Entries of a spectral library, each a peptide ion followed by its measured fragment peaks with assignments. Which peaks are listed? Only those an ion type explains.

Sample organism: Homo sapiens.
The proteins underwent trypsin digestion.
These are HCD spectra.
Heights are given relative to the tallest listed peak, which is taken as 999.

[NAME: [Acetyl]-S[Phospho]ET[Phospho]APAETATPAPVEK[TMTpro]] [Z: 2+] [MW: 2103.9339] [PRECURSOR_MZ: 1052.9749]
m/e | Intensity | label
141.102 | 136 | internal AP-CO
169.097 | 273 | internal AP
241.081 | 45 | b(2)-H3PO4
252.134 | 40 | internal ATP-H2O
270.144 | 67 | internal ATP
298.139 | 314 | internal PAE
399.186 | 129 | internal PAET
422.095 | 71 | b(3)-H3PO4
451.318 | 208 | y(1)
470.223 | 109 | internal PAETA
493.131 | 133 | b(4)-H3PO4
571.270 | 128 | internal PAETAT
580.361 | 207 | y(2)
748.915 | 83 | y(12)-H2O++
757.920 | 57 | y(12)++
776.481 | 803 | y(4)
847.518 | 102 | y(5)
944.570 | 999 | y(6)
1045.618 | 271 | y(7)
1116.655 | 114 | y(8)
1217.703 | 118 | y(9)
1514.833 | 44 | y(12)
Probability: 0.99

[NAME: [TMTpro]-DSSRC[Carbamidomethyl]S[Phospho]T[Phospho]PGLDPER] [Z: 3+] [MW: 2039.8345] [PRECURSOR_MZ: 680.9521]
m/e | Intensity | label
158.092 | 58 | y(1)-NH3
175.119 | 426 | y(1)
199.107 | 48 | internal PE-CO
227.102 | 74 | internal PE
305.213 | 79 | tag ion
375.706 | 56 | b(4)++
384.186 | 108 | y(3)-NH3
401.213 | 999 | y(3)
420.240 | 73 | b(1)
455.721 | 47 | b(5)++
490.232 | 90 | b(6)-H3PO4++
648.291 | 94 | precursor-H3PO4+++
771.831 | 74 | b(11)-H3PO4++
783.397 | 346 | y(7)
820.818 | 48 | b(11)++
Probability: 0.95

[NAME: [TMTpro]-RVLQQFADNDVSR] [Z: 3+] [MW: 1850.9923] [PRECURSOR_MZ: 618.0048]
m/e | Intensity | label
120.080 | 439 | Imm-F
158.092 | 277 | y(1)-NH3
175.119 | 738 | y(1)
230.077 | 135 | internal DN
245.124 | 293 | y(2)-NH3
262.150 | 176 | y(2)
345.104 | 107 | internal DND
361.219 | 999 | y(3)
465.295 | 245 | b(5)++
538.829 | 160 | b(6)++
543.356 | 412 | b(2)-NH3
574.348 | 149 | b(7)++
590.288 | 834 | y(5)
612.000 | 113 | precursor-H2O+++
612.329 | 230 | precursor-NH3+++
631.861 | 444 | b(8)++
656.440 | 226 | b(3)-NH3
688.882 | 117 | b(9)++
705.314 | 260 | y(6)
746.395 | 914 | b(10)++
776.351 | 416 | y(7)
784.498 | 145 | b(4)-NH3
923.419 | 375 | y(8)
1034.450 | 131 | y(9)-NH3
1051.476 | 178 | y(9)
1179.537 | 103 | y(10)
1292.619 | 169 | y(11)
1391.685 | 173 | y(12)
Probability: 0.99